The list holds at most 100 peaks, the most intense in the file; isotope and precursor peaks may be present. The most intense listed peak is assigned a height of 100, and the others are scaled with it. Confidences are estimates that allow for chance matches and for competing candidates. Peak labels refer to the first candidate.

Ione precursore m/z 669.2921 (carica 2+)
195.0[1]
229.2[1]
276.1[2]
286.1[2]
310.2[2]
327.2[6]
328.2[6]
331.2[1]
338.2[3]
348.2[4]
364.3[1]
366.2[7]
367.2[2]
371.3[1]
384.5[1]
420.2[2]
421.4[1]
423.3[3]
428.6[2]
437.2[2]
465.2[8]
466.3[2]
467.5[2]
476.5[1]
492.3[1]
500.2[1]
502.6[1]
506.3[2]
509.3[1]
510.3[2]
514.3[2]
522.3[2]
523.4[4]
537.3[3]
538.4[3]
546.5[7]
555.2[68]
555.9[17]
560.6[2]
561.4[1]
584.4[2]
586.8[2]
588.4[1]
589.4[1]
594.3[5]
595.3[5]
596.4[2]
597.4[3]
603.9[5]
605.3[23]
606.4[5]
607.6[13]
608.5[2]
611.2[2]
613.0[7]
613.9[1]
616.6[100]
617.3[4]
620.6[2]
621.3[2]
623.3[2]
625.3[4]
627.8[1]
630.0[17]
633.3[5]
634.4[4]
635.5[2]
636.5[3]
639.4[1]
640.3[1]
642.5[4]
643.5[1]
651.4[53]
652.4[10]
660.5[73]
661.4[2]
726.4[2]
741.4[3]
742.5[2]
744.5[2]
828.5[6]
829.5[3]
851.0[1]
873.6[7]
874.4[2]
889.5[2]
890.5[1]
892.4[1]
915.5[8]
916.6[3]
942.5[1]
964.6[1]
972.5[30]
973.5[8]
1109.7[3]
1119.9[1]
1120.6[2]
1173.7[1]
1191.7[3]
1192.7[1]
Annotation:
- y4, 465.2
- y5, 594.3
- y6, 741.4
- y7, 828.5
- y8, 915.5
- y9, 972.5
- y10, 1109.7
- y10^2+, 555.2
- y11^2+, 613.0
- b3, 366.2
- b4, 423.3
- b6, 597.4
- b7, 744.5
- b8, 873.6
- b10, 1120.6
- b11, 1191.7
- b3-H2O, 348.2
- a3, 338.2
- precursor-H2O^2+, 660.5
- b3 13C, 367.2
- y4 13C, 466.3
- y6 13C, 742.5
- y7 13C, 829.5
- b8 13C, 874.4
- y8 13C, 916.6
- y9 13C, 973.5
- b11 13C, 1192.7
Interpretation: LDHGSSFESC[+57.0215]AK
Estimated probability: 0.99
Mods: carbamidomethylation on C10; Molecular formula: C55H84N16O21S; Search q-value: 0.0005; From protein: Probable fructose-bisphosphate aldolase (fbaA, P13243); Protein positions: 84-95; Taxon: Bacillus subtilis; Cleavage: one end was not made by the enzyme

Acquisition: Sample origin: Bacillus subtilis subsp. subtilis str. 168. Recorded for this sample: strain: 168 trp+; material: cells; extract: trypsin digest; method: LTQ Orbitrap Elite, CID. The proteins underwent trypsin digestion. Note that fragmentation was by CID. MS2 resolution: low (0.5 m/z tolerance).